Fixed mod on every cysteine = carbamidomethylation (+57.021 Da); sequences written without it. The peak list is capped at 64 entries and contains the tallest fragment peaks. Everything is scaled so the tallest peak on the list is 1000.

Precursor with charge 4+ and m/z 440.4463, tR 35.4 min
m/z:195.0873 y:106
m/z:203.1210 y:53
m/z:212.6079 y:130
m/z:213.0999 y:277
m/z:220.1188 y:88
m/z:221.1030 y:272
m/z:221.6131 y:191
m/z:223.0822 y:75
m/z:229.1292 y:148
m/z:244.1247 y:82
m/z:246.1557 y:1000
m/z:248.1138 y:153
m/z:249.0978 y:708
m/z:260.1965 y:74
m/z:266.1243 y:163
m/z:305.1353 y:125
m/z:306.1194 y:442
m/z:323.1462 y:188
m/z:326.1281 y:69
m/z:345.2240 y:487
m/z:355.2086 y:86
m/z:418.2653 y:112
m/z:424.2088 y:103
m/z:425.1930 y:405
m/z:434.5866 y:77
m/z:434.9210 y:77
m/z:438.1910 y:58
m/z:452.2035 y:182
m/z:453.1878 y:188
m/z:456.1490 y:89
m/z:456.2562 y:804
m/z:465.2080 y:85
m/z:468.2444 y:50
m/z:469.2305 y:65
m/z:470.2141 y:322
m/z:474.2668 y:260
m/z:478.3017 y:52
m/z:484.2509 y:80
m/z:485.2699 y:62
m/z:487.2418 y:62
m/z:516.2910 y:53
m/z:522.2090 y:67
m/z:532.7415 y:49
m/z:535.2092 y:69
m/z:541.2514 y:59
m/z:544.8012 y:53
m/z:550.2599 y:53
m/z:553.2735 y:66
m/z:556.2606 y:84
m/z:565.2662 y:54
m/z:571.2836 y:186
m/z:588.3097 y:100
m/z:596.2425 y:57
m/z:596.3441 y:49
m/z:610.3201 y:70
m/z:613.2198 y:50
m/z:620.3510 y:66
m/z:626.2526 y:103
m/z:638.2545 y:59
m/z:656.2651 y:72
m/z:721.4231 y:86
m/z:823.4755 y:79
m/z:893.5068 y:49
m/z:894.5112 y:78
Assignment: no confident match
Measured neutral mass: 1757.756 Da

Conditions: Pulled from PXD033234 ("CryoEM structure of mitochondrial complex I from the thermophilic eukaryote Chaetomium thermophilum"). The sample is from Thermochaetoides thermophila. The sample: material: purified mitochondrial complex I. Protein digestion was performed with trypsin. The instrument in this experiment was Orbitrap Fusion Lumos; ions were fragmented by HCD.